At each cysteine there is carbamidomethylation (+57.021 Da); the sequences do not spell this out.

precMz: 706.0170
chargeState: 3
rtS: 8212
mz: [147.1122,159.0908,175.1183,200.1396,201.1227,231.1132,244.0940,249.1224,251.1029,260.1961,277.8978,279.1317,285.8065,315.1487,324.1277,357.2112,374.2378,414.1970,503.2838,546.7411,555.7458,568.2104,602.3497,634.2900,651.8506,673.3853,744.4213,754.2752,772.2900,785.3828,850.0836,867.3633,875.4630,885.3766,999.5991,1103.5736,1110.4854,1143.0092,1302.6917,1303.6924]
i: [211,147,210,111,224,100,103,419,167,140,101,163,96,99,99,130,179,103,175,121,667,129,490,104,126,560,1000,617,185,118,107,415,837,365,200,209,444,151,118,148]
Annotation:
- y1, 147.1122
- int. EN, 244.0940
- a2, 249.1224
- y2, 260.1961
- int. DHA, 324.1277
- y3-NH3, 357.2112
- y3, 374.2378
- int. AVEN, 414.1970
- y4, 503.2838
- b10-H2O²⁺, 555.7458
- b5-H2O, 568.2104
- y5, 602.3497
- y6, 673.3853
- y7, 744.4213
- b7-H2O, 754.2752
- b7, 772.2900
- b8-H2O, 867.3633
- y8, 875.4630
- b8, 885.3766
- y10, 1103.5736
- b10-H2O, 1110.4854
Best match: EFGDHADLKDIMAAVENIK, probability 99%
Explained intensity: 74%
Bonds covered: 11 of 18
Taxon: Mytilus edulis
Stretches of unproven order: E1-D7, D10-I11

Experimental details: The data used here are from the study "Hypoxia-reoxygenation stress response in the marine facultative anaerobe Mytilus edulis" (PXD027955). The sample is from Mytilus edulis. Sample details: material: digestive gland mitochondria; extract: phosphoprotein enrichment; treatment: hypoxia-reoxygenation (10 min anoxia, 15 min reoxygenation). Cleavage enzyme: trypsin. Recorded on Q Exactive.